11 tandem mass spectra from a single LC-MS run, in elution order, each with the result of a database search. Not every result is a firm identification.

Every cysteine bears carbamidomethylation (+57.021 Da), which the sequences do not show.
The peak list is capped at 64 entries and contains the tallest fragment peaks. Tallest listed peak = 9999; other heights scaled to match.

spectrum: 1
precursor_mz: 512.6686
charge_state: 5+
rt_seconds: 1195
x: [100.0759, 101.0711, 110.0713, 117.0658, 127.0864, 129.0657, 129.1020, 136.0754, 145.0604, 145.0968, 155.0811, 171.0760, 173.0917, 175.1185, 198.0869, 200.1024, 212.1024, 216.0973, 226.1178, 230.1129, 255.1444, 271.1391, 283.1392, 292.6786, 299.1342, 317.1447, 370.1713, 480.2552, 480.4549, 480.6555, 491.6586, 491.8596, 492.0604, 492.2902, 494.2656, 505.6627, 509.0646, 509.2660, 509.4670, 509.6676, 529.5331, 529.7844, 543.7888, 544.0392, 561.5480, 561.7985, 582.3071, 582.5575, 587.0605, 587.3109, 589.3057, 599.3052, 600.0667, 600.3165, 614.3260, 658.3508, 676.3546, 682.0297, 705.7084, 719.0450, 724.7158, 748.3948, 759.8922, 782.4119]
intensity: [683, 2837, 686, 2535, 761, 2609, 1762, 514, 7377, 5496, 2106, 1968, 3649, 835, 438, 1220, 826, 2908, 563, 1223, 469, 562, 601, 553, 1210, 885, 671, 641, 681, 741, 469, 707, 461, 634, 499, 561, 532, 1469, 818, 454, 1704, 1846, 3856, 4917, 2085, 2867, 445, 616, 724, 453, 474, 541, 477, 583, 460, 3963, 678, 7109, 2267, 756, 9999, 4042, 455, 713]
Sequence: SGATAGAAGGRGKGAYQDRDKPAQIR - probable
Intensity explained: 65%
Ion assignments:
Q immonium	101.0711
a2	117.0658
internal GA	129.0657
Y immonium	136.0754
b2	145.0604
internal AT-CO	145.0968
internal AT-H2O	155.0811
internal AT	173.0917
y1	175.1185
b3-H2O	198.0869
internal AQ	200.1024
internal GAT-H2O	212.1024
b3	216.0973
internal GAT	230.1129
internal AGAA	271.1391
y5²⁺	292.6786
b4-H2O	299.1342
b4	317.1447
b5-H2O	370.1713
y8²⁺	492.2902
prec-H2O⁵⁺	509.0646
prec-NH3⁵⁺	509.2660
prec-NH3⁵⁺ iso1	509.4670
prec-NH3⁵⁺ iso2	509.6676
y18³⁺	658.3508
y19³⁺	682.0297
y20³⁺	705.7084
y21³⁺	724.7158
y22³⁺	748.3948

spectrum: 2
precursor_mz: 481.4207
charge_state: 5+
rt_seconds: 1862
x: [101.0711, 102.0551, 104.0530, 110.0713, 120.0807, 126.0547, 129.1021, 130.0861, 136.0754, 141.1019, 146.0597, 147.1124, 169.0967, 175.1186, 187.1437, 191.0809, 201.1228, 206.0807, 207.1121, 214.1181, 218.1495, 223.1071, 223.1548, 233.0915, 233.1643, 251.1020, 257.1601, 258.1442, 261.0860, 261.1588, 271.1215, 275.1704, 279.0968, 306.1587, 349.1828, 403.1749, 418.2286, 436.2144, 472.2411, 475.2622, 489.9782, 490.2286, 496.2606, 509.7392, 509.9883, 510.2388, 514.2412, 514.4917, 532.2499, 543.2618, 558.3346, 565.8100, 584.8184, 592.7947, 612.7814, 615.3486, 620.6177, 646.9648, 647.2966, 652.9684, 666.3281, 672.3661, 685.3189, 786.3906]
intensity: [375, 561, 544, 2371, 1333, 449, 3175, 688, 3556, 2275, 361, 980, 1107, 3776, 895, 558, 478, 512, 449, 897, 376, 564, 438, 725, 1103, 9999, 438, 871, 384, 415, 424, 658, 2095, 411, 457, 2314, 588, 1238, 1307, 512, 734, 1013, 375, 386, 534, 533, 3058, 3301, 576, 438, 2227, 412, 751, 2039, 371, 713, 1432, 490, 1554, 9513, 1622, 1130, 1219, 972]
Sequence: DYAPPPRDYTYRDYGHSSSR - probable
Intensity explained: 46%
Ion assignments:
H immonium	110.0713
Y immonium	136.0754
internal AP-CO	141.1019
internal AP	169.0967
y1	175.1186
a2	251.1020
b2-H2O	261.0860
b2	279.0968
y3	349.1828
y4	436.2144
internal PRDY	532.2499
y15³⁺	620.6177
y16³⁺	652.9684
y17³⁺	685.3189

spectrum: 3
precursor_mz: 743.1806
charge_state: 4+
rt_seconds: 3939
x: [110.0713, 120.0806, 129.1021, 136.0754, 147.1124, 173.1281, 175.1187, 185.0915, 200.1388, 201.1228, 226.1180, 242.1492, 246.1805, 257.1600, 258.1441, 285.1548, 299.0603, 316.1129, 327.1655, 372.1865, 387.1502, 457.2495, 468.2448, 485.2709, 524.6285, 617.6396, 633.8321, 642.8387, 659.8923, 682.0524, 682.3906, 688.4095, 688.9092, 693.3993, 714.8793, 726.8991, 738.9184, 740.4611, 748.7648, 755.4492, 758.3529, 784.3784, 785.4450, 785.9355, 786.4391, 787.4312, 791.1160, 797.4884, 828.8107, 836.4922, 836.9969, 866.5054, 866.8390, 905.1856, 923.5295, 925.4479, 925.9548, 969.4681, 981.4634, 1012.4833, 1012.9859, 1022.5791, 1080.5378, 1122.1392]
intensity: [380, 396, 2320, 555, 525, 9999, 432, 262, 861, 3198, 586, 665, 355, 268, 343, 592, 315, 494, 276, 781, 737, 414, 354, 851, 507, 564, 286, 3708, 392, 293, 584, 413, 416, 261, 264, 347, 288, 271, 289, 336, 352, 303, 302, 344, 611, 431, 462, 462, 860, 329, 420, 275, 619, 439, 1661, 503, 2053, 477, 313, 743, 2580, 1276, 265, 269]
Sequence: SLGNILQAKPTSSPAKGPPQKAGPVAVQVK picked at isotope +1 - favoured; alternatively SLGNILQ[+0.9840]AKPTSSPAKGPPQKAGPVAVQVK - outside chance
Ion assignments (best match):
y1-H2O	129.1021
y1	147.1124
a2	173.1281
internal SP	185.0915
internal AK	200.1388
b2	201.1228
internal PQ	226.1180
internal LQ	242.1492
y2	246.1805
internal QK	257.1600
b3	258.1441
internal LGN	285.1548
b4	372.1865
b5-NH3	468.2448
b5	485.2709
y13²⁺	659.8923
y21³⁺	682.0524
y21³⁺ iso1	682.3906
y14²⁺	688.4095
y14²⁺ iso1	688.9092
y7	740.4611
y24³⁺	791.1160
y8	797.4884
y25³⁺	828.8107
y17²⁺	836.4922
y17²⁺ iso1	836.9969
y26³⁺	866.5054
y26³⁺ iso1	866.8390
y19²⁺	923.5295
y23²⁺	1122.1392

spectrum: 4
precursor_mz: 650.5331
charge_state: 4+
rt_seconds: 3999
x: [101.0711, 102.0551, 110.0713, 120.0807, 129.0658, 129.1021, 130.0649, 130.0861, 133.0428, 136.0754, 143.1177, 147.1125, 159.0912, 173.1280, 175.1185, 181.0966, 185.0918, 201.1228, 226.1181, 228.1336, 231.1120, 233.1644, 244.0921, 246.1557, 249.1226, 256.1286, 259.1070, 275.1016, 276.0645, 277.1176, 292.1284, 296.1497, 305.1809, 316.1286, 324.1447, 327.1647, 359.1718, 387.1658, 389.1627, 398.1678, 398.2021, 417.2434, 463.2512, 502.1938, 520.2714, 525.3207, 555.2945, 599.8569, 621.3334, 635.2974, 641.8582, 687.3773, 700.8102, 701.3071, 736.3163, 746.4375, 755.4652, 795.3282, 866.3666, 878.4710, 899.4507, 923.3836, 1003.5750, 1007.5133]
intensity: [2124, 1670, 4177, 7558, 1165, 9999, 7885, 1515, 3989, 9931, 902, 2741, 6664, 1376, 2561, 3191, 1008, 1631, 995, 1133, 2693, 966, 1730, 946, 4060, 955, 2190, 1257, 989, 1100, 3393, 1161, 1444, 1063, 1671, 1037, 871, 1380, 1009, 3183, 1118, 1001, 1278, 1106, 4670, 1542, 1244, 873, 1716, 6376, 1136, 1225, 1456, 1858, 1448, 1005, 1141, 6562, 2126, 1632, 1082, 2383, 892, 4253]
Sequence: EFGADCKYKFENWGACDGGTGTK picked at isotope +1 - probable
Intensity explained: 59%
Ion assignments:
internal GA-CO	101.0711
a1	102.0551
F immonium	120.0807
internal GA	129.0658
y1-H2O	129.1021
y1-NH3	130.0861
C(cam) immonium	133.0428
Y immonium	136.0754
y1	147.1125
W immonium	159.0912
internal EN	244.0921
a2	249.1226
b2-H2O	259.1070
internal DC	276.0645
b2	277.1176
y3	305.1809
b3-H2O	316.1286
b4-H2O	387.1658
y8-H2O²⁺	389.1627
y8²⁺	398.1678
y5	463.2512
b5-H2O	502.1938
y6	520.2714
y7	635.2974
b12-H2O²⁺	736.3163
y8	795.3282
y9	866.3666
y10	923.3836

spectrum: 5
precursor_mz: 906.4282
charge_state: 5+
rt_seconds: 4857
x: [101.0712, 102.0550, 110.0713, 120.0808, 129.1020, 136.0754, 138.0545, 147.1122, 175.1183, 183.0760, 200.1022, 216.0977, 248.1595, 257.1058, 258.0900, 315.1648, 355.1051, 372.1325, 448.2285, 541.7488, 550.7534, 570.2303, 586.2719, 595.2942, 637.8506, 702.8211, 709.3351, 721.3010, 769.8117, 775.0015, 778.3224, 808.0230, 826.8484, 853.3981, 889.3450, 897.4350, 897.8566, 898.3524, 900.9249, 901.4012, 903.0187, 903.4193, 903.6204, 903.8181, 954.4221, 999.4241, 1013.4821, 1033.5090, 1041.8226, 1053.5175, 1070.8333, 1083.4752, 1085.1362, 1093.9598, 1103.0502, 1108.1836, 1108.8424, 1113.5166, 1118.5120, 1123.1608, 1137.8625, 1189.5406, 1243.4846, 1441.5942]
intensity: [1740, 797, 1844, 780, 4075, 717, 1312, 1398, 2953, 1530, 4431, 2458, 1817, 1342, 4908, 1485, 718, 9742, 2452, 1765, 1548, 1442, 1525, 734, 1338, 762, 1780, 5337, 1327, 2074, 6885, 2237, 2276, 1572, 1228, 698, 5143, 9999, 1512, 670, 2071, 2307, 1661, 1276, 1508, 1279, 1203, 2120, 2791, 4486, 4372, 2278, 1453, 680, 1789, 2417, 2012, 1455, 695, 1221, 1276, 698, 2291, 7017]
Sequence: AQQDKVMETSAQSSGDHQEQHVSVQEMQELKETLNQAETK picked at isotope +1 - favoured; alternatively AQQDKVMETSAQSSGDHQ[+0.9840]EQHVSVQEMQELKETLNQAETK - outside chance
Ion assignments (best match):
Q immonium	101.0712
E immonium	102.0550
H immonium	110.0713
y1-H2O	129.1020
y1	147.1122
b2-NH3	183.0760
b2	200.1022
y2	248.1595
internal SVQ	315.1648
b10-H2O²⁺	550.7534
b11-H2O²⁺	586.2719
y11²⁺	637.8506
b13²⁺	702.8211
b21³⁺	775.0015
b22³⁺	808.0230
y9	1033.5090
y27³⁺	1041.8226
y18²⁺	1053.5175
y28³⁺	1070.8333
b29³⁺	1085.1362
y19²⁺	1103.0502
y29³⁺	1113.5166
b10	1118.5120
b11	1189.5406

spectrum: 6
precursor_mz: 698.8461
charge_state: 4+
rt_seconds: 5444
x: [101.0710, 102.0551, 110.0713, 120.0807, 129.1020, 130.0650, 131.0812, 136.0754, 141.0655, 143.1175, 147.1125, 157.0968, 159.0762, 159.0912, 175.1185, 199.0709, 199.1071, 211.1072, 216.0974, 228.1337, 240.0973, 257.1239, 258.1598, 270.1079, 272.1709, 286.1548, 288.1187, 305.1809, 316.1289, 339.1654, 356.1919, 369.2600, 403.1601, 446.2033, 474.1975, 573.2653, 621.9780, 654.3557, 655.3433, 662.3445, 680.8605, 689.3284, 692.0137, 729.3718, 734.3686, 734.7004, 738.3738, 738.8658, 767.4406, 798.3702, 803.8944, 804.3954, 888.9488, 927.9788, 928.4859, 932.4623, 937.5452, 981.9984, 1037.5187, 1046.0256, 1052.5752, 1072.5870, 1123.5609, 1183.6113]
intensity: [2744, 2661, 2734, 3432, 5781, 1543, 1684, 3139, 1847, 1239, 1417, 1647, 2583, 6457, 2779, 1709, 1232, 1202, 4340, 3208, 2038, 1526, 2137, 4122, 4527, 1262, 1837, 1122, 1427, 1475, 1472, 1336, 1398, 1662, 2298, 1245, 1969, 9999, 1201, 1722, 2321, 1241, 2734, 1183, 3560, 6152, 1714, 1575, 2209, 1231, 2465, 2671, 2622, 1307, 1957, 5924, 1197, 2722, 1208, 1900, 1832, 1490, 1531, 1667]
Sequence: ASEWVQQVSGLMDGKGGGKDVSAQATGK picked at isotope +1 - probable
Intensity explained: 45%
Ion assignments:
Q immonium	101.0710
E immonium	102.0551
y1-H2O	129.1020
a2	131.0812
b2-H2O	141.0655
y1	147.1125
b2	159.0762
W immonium	159.0912
b3-H2O	270.1079
b3	288.1187
y3	305.1809
internal VQQ	356.1919
internal SEW	403.1601
a4	446.2033
b4	474.1975
b5	573.2653
y20³⁺	621.9780
y7	662.3445
y15²⁺	680.8605
y16-H2O²⁺	729.3718
y16²⁺	738.3738
y17²⁺	803.8944
y17²⁺ iso1	804.3954
y19²⁺	888.9488
y20²⁺	932.4623
y21²⁺	981.9984
y22-NH3²⁺	1037.5187
y22²⁺	1046.0256

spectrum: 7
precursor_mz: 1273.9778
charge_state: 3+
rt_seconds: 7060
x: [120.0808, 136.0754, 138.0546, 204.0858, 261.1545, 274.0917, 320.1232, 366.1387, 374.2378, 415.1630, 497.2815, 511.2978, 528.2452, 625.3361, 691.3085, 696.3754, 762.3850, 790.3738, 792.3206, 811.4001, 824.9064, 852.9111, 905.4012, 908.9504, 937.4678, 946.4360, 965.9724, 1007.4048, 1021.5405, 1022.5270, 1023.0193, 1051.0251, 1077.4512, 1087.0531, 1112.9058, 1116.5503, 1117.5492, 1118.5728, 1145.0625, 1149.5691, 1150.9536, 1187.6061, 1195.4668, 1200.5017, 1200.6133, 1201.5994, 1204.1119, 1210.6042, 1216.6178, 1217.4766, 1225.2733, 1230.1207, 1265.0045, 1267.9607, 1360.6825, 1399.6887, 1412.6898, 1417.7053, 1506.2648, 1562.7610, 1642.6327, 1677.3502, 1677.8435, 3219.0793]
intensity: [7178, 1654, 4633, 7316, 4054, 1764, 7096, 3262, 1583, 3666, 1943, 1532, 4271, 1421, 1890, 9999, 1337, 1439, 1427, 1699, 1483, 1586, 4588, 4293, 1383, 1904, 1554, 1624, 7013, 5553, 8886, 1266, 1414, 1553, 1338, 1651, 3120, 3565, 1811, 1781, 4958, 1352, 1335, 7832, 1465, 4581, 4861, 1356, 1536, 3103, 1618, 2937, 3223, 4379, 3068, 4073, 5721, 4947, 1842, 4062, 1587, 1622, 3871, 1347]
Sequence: GDFFPPERPQQLPHGLGGIGMGLGPGGQPIDANHLNK picked at isotope +1 - probable
Intensity explained: 49%
Ion assignments:
F immonium	120.0808
y2	261.1545
b3	320.1232
y3	374.2378
y4	511.2978
y5	625.3361
y6	696.3754
y7	811.4001
b16²⁺	908.9504
b17²⁺	937.4678
b8	946.4360
b18²⁺	965.9724
y9	1021.5405
b19²⁺	1022.5270
b20²⁺	1051.0251
y23²⁺	1087.0531
b21²⁺	1116.5503
b22²⁺	1145.0625
b23²⁺	1201.5994
y25²⁺	1204.1119
b24²⁺	1230.1207
prec-NH3³⁺	1267.9607
y13	1360.6825
b28²⁺	1399.6887
b12	1412.6898
y14	1417.7053
y30-H2O²⁺	1506.2648

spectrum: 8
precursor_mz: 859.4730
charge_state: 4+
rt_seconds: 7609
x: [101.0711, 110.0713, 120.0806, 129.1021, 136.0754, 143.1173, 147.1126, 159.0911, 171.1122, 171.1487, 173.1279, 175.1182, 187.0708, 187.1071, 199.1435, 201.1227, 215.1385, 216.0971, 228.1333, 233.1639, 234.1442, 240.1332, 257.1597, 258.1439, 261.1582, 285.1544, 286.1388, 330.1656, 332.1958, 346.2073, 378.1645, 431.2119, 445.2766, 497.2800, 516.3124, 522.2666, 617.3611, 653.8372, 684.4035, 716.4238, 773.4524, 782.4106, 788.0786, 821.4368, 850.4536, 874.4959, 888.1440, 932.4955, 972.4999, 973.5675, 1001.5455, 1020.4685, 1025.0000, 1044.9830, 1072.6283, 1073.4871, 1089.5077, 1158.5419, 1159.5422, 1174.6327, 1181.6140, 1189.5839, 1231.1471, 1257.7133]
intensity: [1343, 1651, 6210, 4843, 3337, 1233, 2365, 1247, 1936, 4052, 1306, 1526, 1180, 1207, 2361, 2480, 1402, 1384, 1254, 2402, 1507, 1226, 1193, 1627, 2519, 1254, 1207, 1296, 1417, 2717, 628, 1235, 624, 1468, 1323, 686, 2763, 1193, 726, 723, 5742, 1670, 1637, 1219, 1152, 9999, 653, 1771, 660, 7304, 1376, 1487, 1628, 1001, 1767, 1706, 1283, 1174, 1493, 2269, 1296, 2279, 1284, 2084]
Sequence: EGVVHGVATVAEKTKEQVTNVGGAVVTGVTAVAQK picked at isotope +1 - probable
Intensity explained: 46%
Ion assignments:
Q immonium	101.0711
H immonium	110.0713
y1-H2O	129.1021
y1	147.1126
b2	187.0708
internal GVA	228.1333
y2-H2O	257.1597
a3	258.1439
internal VGGA	285.1544
b3	286.1388
y3	346.2073
y4	445.2766
y5	516.3124
b5	522.2666
y6	617.3611
y7	716.4238
y8	773.4524
b24³⁺	788.0786
y9	874.4959
y10	973.5675
y11	1072.6283
b24²⁺	1181.6140
b25²⁺	1231.1471
y14	1257.7133

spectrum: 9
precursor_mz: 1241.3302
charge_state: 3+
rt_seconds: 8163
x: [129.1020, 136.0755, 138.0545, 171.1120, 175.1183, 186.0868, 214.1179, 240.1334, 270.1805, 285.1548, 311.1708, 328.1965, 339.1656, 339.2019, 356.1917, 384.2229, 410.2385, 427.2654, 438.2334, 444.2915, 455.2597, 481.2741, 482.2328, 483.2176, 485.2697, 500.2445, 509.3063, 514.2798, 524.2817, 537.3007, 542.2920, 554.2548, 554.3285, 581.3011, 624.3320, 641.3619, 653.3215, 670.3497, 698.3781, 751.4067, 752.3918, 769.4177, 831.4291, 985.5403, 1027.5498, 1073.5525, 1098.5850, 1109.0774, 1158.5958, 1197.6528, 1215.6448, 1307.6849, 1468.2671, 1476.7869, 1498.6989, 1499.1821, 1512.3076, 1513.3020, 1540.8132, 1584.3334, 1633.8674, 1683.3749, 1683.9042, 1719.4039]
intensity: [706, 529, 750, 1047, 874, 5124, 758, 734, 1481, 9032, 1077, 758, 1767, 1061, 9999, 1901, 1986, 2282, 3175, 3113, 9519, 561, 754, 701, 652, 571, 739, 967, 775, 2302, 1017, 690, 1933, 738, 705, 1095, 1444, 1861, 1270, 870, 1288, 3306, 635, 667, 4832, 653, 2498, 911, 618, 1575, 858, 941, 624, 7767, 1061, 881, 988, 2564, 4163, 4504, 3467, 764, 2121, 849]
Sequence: ANVAVVSGAPLQGQLVARPSSINYMVAPVTGNDVGIR picked at isotope +1 - probable
Intensity explained: 83%
Ion assignments:
Y immonium	136.0755
internal VA	171.1120
y1	175.1183
b2	186.0868
internal NV	214.1179
internal VAV	270.1805
b3	285.1548
y3-NH3	328.1965
b4-NH3	339.1656
internal PLQ	339.2019
b4	356.1917
internal NVAV	384.2229
internal APLQ	410.2385
y4-NH3	427.2654
b5-NH3	438.2334
y4	444.2915
b5	455.2597
y10²⁺	514.2798
internal PLQGQ	524.2817
b6-NH3	537.3007
y5-NH3	542.2920
b6	554.3285
b7-NH3	624.3320
b7	641.3619
b8	698.3781
b9-H2O	751.4067
b9-NH3	752.3918
b9	769.4177
y8	831.4291
y10	1027.5498
y20²⁺	1073.5525
y11	1098.5850
y21²⁺	1109.0774
y22²⁺	1158.5958
y12	1197.6528
y25²⁺	1307.6849
y28-NH3²⁺	1468.2671
y28²⁺	1476.7869
y29²⁺	1512.3076
y30²⁺	1540.8132
y31²⁺	1584.3334
y32²⁺	1633.8674

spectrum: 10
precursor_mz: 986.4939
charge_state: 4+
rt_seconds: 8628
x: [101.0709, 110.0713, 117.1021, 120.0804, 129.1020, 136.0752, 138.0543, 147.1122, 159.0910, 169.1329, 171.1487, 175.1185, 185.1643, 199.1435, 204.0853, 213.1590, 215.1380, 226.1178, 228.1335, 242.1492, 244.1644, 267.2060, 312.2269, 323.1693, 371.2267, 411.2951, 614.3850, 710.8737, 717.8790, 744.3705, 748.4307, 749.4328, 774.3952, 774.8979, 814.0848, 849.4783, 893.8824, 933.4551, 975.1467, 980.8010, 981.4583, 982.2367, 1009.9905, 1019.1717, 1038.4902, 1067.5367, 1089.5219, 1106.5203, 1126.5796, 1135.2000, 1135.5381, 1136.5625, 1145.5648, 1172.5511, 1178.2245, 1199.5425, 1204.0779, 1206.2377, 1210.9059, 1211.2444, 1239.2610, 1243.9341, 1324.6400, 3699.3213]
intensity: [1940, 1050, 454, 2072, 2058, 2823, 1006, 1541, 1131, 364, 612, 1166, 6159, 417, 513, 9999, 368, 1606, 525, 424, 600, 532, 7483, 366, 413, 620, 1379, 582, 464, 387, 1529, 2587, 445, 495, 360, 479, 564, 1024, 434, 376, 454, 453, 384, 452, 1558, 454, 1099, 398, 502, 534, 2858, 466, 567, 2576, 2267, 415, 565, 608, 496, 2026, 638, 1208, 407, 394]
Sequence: VLVVQSFDMFKDKDLTGPMNENHGLNYTPLLYSR picked at isotope +1 - probable
Intensity explained: 67%
Ion assignments:
Q immonium	101.0709
H immonium	110.0713
F immonium	120.0804
Y immonium	136.0752
internal VV-CO	171.1487
y1	175.1185
a2	185.1643
internal VV	199.1435
b2	213.1590
internal LT	215.1380
internal VQ	228.1335
b3	312.2269
b4	411.2951
y6	748.4307
y6 iso1	749.4328
y13²⁺	774.3952
y13²⁺ iso1	774.8979
y7	849.4783
y25³⁺	975.1467
y17²⁺	1009.9905
y18²⁺	1038.4902
b19-H2O²⁺	1067.5367
y9	1126.5796
y29³⁺	1135.2000
b30³⁺	1135.5381
y20-H2O²⁺	1136.5625
y20²⁺	1145.5648
y31³⁺	1210.9059
y31³⁺ iso1	1211.2444
y32³⁺	1243.9341
y23²⁺	1324.6400

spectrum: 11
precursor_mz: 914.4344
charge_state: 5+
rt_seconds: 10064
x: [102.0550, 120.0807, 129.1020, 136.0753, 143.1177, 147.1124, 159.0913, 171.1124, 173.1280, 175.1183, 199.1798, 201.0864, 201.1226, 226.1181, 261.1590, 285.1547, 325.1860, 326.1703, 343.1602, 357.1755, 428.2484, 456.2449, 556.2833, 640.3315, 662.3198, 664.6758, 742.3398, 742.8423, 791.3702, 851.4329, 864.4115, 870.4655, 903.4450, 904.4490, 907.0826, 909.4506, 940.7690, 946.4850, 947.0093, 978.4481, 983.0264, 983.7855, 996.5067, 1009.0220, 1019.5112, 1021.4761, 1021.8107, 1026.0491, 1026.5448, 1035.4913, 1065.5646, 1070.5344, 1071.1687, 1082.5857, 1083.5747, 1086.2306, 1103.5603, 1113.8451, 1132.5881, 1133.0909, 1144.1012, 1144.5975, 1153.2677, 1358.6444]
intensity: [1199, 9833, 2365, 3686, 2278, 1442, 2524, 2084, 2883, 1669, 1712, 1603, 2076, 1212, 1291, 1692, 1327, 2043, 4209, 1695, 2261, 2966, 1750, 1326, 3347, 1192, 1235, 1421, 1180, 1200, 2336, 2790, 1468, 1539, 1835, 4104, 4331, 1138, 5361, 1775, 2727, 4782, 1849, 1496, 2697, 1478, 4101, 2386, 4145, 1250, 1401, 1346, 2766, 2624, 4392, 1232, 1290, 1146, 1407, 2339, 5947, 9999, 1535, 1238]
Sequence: GLNPLNAYSDLAEFLETECYQTPFNKEVPDAEKQQSHQR picked at isotope +1 - favoured
Ion assignments:
E immonium	102.0550
F immonium	120.0807
Y immonium	136.0753
a2	143.1177
b2	171.1124
y1	175.1183
b3	285.1547
internal LNP	325.1860
internal EVP	326.1703
y7²⁺	456.2449
y9²⁺	556.2833
y11²⁺	662.3198
y22³⁺	907.0826
y23³⁺	940.7690
y24³⁺	983.7855
y17²⁺	1019.5112
y25³⁺	1021.4761
y25³⁺ iso1	1021.8107
b13	1358.6444

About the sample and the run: The sample material stems from Homo sapiens. The study tests whether neural progenitor cells derived from patient induced pluripotent stem cells model a homoplasmic MT-ATP6 mitochondrial DNA mutation, and uses them for phenotype-based drug screening. The proteomics runs profile seven cell samples, each measured as a single unfractionated run and as strong cation exchange fractions. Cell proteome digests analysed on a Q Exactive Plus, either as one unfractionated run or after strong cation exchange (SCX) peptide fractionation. Peptides were produced with trypsin as the protease. Fragmentation type: HCD.